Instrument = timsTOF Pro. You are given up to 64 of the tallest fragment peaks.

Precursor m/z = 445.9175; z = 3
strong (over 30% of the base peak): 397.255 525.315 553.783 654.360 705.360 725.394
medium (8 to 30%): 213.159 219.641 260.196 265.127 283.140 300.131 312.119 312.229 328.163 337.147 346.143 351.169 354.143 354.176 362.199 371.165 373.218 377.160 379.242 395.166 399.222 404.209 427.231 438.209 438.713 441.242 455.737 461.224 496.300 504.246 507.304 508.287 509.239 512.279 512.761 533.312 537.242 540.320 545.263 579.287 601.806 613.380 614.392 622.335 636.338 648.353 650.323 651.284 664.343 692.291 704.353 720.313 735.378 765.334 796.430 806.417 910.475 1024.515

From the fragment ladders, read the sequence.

The uncharged mass of the precursor at m/z 445.9175 (3+) is 1334.731 Da.

y ions read from the C-terminal end; the starting point is water plus a proton (19.018):
y2 260.196: +241.178 = maybe K + L/I; order not shown
y3 397.255: +137.059 = H
y4 525.315: +128.060 = Q
y5 654.360: +129.045 = E
y6 725.394: +71.034 = A
y7 796.430: +71.036 = A
y8 910.475: +114.045 = N
y9 1024.515: +114.040 = N
Delta mass, final y ion to intact peptide (MH+): 311.22 = an unread stretch

Start at 1.007 (a proton) and follow the b series from the N-terminus:
b2 213.159: +212.152 = maybe L/I + V; order not shown
b3 312.229: +99.070 = V
b5 540.320: +228.091 = maybe M + P, or N + N; order not shown

Result: {212.152}VNNAAEQH{241.178}, incomplete where a mass is shown.

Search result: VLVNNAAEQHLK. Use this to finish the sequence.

212.152 = VL (calculated 212.152)
241.178 = LK (calculated 241.179)
Total: 1334.731 Da calculated, 1334.731 Da from the precursor.

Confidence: 0.99
Fragment matches:
260.196	y_2
397.255	y_3
525.315	y_4
654.360	y_5
725.394	y_6
796.430	y_7
910.475	y_8
455.737	y_8++
1024.515	y_9
512.761	y_9++
213.159	b_2
312.229	b_3
540.320	b_5
379.242	y_3-H2O
507.304	y_4-H2O
508.287	y_4-NH3
636.338	y_5-H2O
504.246	y_9-NH3++
553.783	y_10-NH3++
300.131	internal-NNA
328.163	internal-VNN
371.165	internal-NNAA
395.166	internal-EQH
441.242	internal-LVNN